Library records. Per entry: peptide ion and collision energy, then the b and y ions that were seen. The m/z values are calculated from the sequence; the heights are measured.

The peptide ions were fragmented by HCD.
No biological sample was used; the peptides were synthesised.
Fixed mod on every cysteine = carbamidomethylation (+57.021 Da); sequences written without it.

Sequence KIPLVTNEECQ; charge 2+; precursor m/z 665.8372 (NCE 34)
147.076 100 y_1
242.186 23 b_2
307.107 72 y_2
339.239 1 b_3
436.150 4 y_3
452.323 5 b_4
551.392 14 b_5
565.192 3 y_4
652.439 3 b_6
679.235 3 y_5
766.482 3 b_7
780.283 6 y_6
895.525 6 b_8
1024.567 13 b_9
1089.488 13 y_9
1184.598 5 b_10

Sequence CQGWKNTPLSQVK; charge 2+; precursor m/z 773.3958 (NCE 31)
147.113 75 y_1
246.181 75 y_2
289.096 75 b_2
346.118 100 b_3
461.272 50 y_4
671.409 100 y_6
772.456 50 y_7
875.383 50 b_7
886.499 100 y_8
1014.594 100 y_9
1257.695 75 y_11

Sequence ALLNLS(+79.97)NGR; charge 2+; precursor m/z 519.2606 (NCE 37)
175.119 32 y_1
185.128 100 b_2
232.140 12 y_2
298.213 7 b_3
313.637 3 y_5^2
346.183 25 y_3
370.658 3 y_6^2
513.182 19 y_4
740.309 16 y_6
853.393 7 y_7

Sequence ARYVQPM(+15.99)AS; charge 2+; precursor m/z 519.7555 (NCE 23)
106.050 2 y_1
177.087 13 y_2
228.146 1 b_2
309.672 2 b_5^2
324.122 2 y_3
358.198 14 b_6^2
421.175 75 y_4
431.716 49 b_7^2
467.234 52 b_8^2
490.277 11 b_4
549.234 4 y_5
618.336 100 b_5
811.365 2 y_7
862.424 24 b_7
933.461 2 b_8

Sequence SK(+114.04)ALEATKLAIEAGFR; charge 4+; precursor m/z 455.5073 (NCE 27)
175.119 12 y_1
190.108 2 y_3^2
225.627 11 y_4^2
315.178 2 b_8^3
322.187 12 y_2
330.177 10 b_2
346.690 2 y_6^2
379.209 82 y_3
401.214 21 b_3
450.246 100 y_4
497.284 2 y_14^3
502.798 3 y_9^2
514.298 12 b_4
528.806 14 b_9^2
553.322 7 y_10^2
564.325 51 b_10^2
579.289 46 y_5
588.840 16 y_11^2
620.867 16 b_11^2
643.341 12 b_5
653.362 17 y_12^2
685.388 9 b_12^2
692.373 7 y_6
714.378 7 b_6
763.410 13 y_7
815.426 10 b_7
876.494 9 y_8
943.521 3 b_8
1056.605 3 b_9
1127.642 5 b_10

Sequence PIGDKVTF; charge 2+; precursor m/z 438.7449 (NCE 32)
166.086 100 y_1
211.144 34 b_2
267.134 53 y_2
268.166 6 b_3
356.205 7 b_7^2
366.202 3 y_3
383.193 24 b_4
494.297 10 y_4
511.287 21 b_5
609.324 4 y_5
610.356 11 b_6
666.346 52 y_6
711.404 9 b_7
779.430 25 y_7

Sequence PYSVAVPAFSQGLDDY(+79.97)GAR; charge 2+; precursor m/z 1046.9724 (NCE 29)
261.123 9 b_2
348.155 18 b_3
447.224 11 b_4
518.261 46 b_5
546.207 7 y_4
617.329 31 b_6
661.234 7 y_5
714.382 1 b_7
738.811 6 y_13^2
776.261 3 y_6
788.346 2 y_14^2
946.367 6 y_8
1161.457 8 y_10
1308.526 6 y_11
1476.615 100 y_13
1575.684 9 y_14
1646.721 5 y_15

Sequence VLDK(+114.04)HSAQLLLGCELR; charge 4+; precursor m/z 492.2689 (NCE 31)
175.119 7 y_1
213.160 10 b_2
288.203 14 y_2
289.142 6 y_4^2
317.652 4 y_5^2
328.187 2 b_3
374.195 7 y_6^2
417.246 18 y_3
497.259 31 b_8^2
553.801 50 b_9^2
577.276 24 y_4
610.343 13 b_10^2
634.298 100 y_5
666.885 1 b_11^2
707.383 1 b_5
747.382 50 y_6
860.466 2 y_7
865.453 2 b_7
993.511 8 b_8
1106.595 4 b_9

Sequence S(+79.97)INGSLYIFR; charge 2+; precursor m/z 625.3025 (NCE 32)
175.119 10 y_1
281.090 3 b_2
322.187 20 y_2
435.271 21 y_3
598.335 51 y_4
711.419 32 y_5
798.451 24 y_6
855.472 100 y_7
969.515 88 y_8
1082.599 3 y_9

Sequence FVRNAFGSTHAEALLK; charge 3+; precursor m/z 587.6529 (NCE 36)
147.113 39 y_1
247.144 2 b_2
260.197 18 y_2
373.281 3 y_3
391.232 13 y_7^2
403.245 4 b_3
441.756 3 y_8^2
444.318 5 y_4
513.783 1 y_10^2
517.288 5 b_4
559.281 34 b_10^2
573.361 6 y_5
587.317 10 y_11^2
588.325 26 b_5
594.799 37 b_11^2
644.398 21 y_6
659.320 100 b_12^2
694.839 86 b_13^2
735.394 8 b_6
751.381 9 b_14^2
781.457 8 y_7
792.415 11 b_7
879.447 12 b_8
882.504 2 y_8
980.495 33 b_9
1026.558 2 y_10
1117.554 4 b_10